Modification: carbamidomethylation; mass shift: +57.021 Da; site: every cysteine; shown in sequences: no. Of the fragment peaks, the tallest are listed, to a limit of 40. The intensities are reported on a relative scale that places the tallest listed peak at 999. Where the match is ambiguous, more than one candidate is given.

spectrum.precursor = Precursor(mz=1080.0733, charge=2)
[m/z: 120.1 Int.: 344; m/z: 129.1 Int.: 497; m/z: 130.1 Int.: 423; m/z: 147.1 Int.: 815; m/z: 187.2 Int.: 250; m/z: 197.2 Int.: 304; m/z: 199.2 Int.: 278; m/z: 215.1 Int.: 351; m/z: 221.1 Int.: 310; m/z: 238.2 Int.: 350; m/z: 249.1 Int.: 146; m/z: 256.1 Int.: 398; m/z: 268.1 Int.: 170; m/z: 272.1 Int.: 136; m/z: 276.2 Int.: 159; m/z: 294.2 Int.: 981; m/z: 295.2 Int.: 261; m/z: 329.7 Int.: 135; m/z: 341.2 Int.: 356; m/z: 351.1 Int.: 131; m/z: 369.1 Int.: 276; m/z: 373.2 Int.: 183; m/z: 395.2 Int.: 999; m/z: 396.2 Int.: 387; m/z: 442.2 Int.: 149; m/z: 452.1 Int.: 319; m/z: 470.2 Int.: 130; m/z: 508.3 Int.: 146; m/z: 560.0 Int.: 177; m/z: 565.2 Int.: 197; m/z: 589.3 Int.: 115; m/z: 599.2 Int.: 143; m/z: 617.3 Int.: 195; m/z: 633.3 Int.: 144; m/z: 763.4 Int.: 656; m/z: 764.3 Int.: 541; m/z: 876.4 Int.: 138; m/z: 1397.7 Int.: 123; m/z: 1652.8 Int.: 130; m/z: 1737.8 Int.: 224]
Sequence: ITASYEDRVTFLPTGITFK
Confidence: firm, 99%
Modified residues: none; Precursor error: +0.5 ppm; Intensity explained: 52%; Bond coverage: 9 of 18; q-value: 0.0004; Order not shown by the fragments: I1-T2, A3-S4, Y5-F11, P13-T14
Fragment annotation:
120.1  immonium F
129.1  y1-18
147.1  y1
187.2  a2
197.2  b2-18
215.1  b2
268.1  b3-18
276.2  y2-18
294.2  y2
373.2  b4
395.2  y3
508.3  y4
565.2  y5
633.3  b11-18^2
763.4  y7
876.4  y8

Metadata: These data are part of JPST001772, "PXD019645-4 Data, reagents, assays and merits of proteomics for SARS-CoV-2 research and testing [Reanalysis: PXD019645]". Digestion was done with trypsin. Run on Orbitrap Fusion Lumos. Fragments were measured at unit resolution, so match them within 0.5 m/z.